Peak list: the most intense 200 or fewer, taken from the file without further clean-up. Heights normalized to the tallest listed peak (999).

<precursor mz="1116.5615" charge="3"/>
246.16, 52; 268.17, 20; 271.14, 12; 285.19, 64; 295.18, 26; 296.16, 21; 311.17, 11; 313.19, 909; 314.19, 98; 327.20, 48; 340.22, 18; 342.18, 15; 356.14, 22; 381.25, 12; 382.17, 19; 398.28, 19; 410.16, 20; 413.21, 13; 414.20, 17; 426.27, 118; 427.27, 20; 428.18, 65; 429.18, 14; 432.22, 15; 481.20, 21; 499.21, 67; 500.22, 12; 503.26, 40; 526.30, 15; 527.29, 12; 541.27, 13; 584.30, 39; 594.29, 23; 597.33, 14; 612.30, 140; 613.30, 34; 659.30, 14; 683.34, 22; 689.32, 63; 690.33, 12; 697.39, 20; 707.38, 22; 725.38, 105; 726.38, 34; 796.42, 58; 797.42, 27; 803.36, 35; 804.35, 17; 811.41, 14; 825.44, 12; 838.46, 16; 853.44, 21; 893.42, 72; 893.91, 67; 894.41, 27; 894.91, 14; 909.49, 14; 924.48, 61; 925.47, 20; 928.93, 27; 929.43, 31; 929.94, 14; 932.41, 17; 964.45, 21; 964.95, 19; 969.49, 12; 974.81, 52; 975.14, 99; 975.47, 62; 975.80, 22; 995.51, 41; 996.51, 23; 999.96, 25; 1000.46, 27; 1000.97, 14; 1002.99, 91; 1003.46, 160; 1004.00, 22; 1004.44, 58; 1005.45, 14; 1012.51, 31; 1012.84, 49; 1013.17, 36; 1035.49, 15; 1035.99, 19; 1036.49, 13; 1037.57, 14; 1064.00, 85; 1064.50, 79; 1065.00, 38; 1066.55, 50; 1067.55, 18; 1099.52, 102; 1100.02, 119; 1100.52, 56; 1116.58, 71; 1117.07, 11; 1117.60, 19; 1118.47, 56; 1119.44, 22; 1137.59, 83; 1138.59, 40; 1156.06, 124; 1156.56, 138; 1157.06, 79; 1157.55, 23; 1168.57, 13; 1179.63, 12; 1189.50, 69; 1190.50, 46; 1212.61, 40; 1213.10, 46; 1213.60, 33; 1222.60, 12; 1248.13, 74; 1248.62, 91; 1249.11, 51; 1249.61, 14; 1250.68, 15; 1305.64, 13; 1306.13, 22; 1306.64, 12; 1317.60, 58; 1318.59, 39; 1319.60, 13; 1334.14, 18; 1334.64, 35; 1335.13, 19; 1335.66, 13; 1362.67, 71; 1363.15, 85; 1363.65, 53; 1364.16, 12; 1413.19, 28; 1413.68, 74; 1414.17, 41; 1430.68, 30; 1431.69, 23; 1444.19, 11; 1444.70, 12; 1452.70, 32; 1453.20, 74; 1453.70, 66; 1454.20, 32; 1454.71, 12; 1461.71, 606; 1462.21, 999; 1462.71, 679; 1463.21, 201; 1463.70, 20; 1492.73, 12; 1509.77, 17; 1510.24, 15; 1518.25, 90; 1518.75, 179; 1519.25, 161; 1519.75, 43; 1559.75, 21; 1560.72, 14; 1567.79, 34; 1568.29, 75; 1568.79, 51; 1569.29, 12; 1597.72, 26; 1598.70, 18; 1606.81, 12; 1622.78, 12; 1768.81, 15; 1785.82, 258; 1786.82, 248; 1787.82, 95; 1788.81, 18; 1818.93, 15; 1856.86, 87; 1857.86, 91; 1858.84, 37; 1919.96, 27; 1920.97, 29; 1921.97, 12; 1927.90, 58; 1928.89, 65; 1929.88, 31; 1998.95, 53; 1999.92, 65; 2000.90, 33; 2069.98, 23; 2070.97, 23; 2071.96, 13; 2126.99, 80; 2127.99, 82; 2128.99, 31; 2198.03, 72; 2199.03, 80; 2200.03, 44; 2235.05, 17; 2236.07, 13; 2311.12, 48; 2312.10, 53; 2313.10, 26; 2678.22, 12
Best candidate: NVVLPTGGDAIIAGAAAAPEEIKADAENGEAGEAR (confidence 99%)
PTMs: none
Calculated mass: 3346.6641 Da
Error: -0.4 ppm
Explained intensity: 76%
Bond coverage: 28 of 34
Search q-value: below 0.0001
Observed mass: 3346.663 Da
Annotation: 246.16 [y2]; 271.14 [internal-AGAA]; 285.19 [a3]; 295.18 [b3-H2O]; 296.16 [b3-NH3]; 311.17 [internal-AAAP]; 313.19 [b3]; 314.19 [b3 13C]; 356.14 [internal-PEE]; 398.28 [a4]; 426.27 [b4]; 427.27 [b4 13C]; 428.18 [internal-PTGGD]; 429.18 [internal-PTGGD 13C]; 432.22 [y4]; 499.21 [internal-PTGGDA]; 500.22 [internal-PTGGDA 13C]; 503.26 [y5]; 597.33 [internal-PEEIK]; 659.30 [y13++]; 689.32 [y7]; 690.33 [y7 13C]; 803.36 [y8]; 825.44 [a9]; 853.44 [b9]; 893.42 [y17++]; 893.91 [y17++ 13C]; 894.41 [y17++ 13C2]; 894.91 [y17++ 13C3]; 924.48 [b10]; 925.47 [b10 13C]; 928.93 [y18++]; 929.43 [y18++ 13C]; 929.94 [y18++ 13C2]; 932.41 [y9]; 964.45 [y19++]; 964.95 [y19++ 13C]; 999.96 [y20++]; 1000.46 [y20++ 13C]; 1000.97 [y20++ 13C2]; 1012.51 [y32+++]; 1012.84 [y32+++ 13C]; 1013.17 [y32+++ 13C2]; 1035.49 [y21++]; 1035.99 [y21++ 13C]; 1036.49 [y21++ 13C2]; 1037.57 [b11]; 1064.00 [y22++]; 1064.50 [y22++ 13C]; 1065.00 [y22++ 13C2]; 1099.52 [y23++]; 1100.02 [y23++ 13C]; 1100.52 [y23++ 13C2]; 1118.47 [y11]; 1156.06 [y24++]; 1156.56 [y24++ 13C]; 1157.06 [y24++ 13C2]; 1157.55 [y24++ 13C3]; 1189.50 [y12]; 1190.50 [y12 13C]; 1212.61 [y25++]; 1213.10 [y25++ 13C]; 1213.60 [y25++ 13C2]; 1248.13 [y26++]; 1305.64 [y27++]; 1317.60 [y13]; 1318.59 [y13 13C]; 1319.60 [y13 13C2]; 1334.14 [y28++]; 1334.64 [y28++ 13C]; 1335.13 [y28++ 13C2]; 1362.67 [y29++]; 1413.19 [y30++]; 1413.68 [y14-NH3]; 1430.68 [y14]; 1431.69 [y14 13C]; 1452.70 [y31-H2O++]; 1453.20 [y31-NH3++]; 1453.70 [y31-NH3++ 13C]; 1454.20 [y31-NH3++ 13C2]; 1454.71 [y31-NH3++ 13C3]; 1461.71 [y31++]; 1462.21 [y31++ 13C]; 1462.71 [y31++ 13C2]; 1463.21 [y31++ 13C3]; 1518.25 [y32++]; 1518.75 [y32++ 13C]; 1519.25 [y32++ 13C2]; 1519.75 [y32++ 13C3]; 1559.75 [y15]; 1567.79 [y33++]; 1568.29 [y33++ 13C]; 1568.79 [y33++ 13C2]; 1569.29 [y33++ 13C3]; 1768.81 [y17-NH3]; 1785.82 [y17]; 1786.82 [y17 13C]; 1787.82 [y17 13C2]; 1856.86 [y18]; 1857.86 [y18 13C]; 1927.90 [y19]; 1928.89 [y19 13C]; 1998.95 [y20]; 2069.98 [y21]; 2126.99 [y22]; 2127.99 [y22 13C]; 2128.99 [y22 13C2]; 2198.03 [y23]; 2199.03 [y23 13C]; 2200.03 [y23 13C2]; 2311.12 [y24]; 2312.10 [y24 13C]; 2313.10 [y24 13C2]

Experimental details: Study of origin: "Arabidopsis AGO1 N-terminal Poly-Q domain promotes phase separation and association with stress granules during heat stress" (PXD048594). The sample analysed here came from Arabidopsis thaliana. Recorded for this sample: material: seedlings, GFP immunoprecipitate. The protease used was trypsin. Note that the instrument was Q Exactive Plus.